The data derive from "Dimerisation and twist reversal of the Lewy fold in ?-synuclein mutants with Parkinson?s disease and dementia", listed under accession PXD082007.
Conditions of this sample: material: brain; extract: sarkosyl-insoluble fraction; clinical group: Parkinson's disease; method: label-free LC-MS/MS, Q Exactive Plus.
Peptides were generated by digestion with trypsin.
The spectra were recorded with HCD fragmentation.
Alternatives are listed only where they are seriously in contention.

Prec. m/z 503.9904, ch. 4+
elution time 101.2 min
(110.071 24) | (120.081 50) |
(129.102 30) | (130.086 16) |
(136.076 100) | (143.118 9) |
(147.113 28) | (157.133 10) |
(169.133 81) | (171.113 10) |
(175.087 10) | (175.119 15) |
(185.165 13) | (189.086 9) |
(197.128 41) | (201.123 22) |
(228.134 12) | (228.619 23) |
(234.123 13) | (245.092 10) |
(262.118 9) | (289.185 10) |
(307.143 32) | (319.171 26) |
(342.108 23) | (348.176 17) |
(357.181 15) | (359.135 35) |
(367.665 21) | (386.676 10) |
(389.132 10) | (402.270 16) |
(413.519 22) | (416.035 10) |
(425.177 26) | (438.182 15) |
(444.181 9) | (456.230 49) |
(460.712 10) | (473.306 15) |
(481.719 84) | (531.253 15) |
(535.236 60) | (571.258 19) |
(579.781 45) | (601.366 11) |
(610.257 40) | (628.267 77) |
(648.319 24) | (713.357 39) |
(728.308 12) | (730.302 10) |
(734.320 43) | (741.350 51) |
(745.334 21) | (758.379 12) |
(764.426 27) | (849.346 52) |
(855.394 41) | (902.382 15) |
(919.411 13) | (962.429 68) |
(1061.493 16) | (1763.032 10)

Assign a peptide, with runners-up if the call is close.
#1 DDRGPSLNPVLDYDHGSR (confident, 99%)

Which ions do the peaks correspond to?
110.071: H immonium; 136.076: Y immonium; 169.133: int. PV-CO; 175.119: y1; 197.128: int. PV; 201.123: int. SL; 228.134: int. LN; 228.619: y4²⁺; 262.118: b5-H2O²⁺; 319.171: y3; 367.665: y6²⁺; 425.177: y7²⁺; 444.181: b4; 456.230: y4; 481.719: y8²⁺; 531.253: y9²⁺; 571.258: y5; 579.781: y10²⁺; 610.257: b6-H2O; 628.267: b6; 713.357: a7; 734.320: y6; 741.350: b7; 849.346: y7; 855.394: b8; 962.429: y8; 1061.493: y9

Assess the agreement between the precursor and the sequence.
Expected m/z 503.9910; deviation -1.1 ppm.

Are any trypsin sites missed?
1, located after R3.

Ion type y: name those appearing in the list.
y1, y3, y4, y5, y6, y7, y8, y9 and y10.

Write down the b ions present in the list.
b4, b6, b7 and b8.